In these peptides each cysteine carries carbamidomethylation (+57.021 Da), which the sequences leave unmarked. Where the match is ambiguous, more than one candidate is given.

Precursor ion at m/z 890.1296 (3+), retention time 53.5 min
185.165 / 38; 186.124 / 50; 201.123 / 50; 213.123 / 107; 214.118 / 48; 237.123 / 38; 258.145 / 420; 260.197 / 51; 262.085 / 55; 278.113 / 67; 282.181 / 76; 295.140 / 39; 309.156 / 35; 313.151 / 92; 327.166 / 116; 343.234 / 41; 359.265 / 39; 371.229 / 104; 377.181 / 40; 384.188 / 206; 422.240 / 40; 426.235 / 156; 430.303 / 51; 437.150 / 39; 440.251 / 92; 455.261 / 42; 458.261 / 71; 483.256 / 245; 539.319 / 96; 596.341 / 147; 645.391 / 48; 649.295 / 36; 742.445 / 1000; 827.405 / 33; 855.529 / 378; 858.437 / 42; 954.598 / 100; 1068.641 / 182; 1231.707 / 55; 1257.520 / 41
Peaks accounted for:
186.124 NV-CO internal
201.123 LS internal
214.118 NV internal
258.145 b3
260.197 y2
262.085 TC internal
278.113 YN internal
295.140 PSQ-H2O internal
313.151 PSQ internal
343.234 a4
359.265 y3
371.229 b4
377.181 YNV internal
384.188 PSQA internal
426.235 IPSQ internal
430.303 y4
437.150 CFE internal
440.251 b5-H2O
458.261 b5
483.256 PSQAV internal
539.319 b6-H2O
596.341 PSQAVI internal
645.391 y6
742.445 y7
855.529 y8
954.598 y9
1068.641 y10
1231.707 y11
Interpretation: SAVLSVTCFEAGNTYNVIPSQAVIK
How sure: very high, 99%
Alternative assignments: -
Modified residues: only the fixed ones
Elemental formula: C118H190N30O38S
Theoretical neutral mass: 2667.3578 Da
Precursor mass error: +3.4 ppm
Share of listed intensity explained: 86%
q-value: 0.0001
Taxon: Acetivibrio thermocellus
Measured neutral mass: 2667.367 Da
Order taken from the database: S1-V3, V6-T14, S20-Q21, I24-K25

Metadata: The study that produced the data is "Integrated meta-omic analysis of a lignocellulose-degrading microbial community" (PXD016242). Experimental condition: organism: SEM1b microbial consortium (Ruminiclostridium thermocellum, Coprothermobacter proteolyticus, Methanothermobacter thermautotrophicus and others); material: cells from culture; medium: spruce cellulose medium; time: 23 h. Cleaved with trypsin. The instrument was Q Exactive, and the fragmentation method was HCD.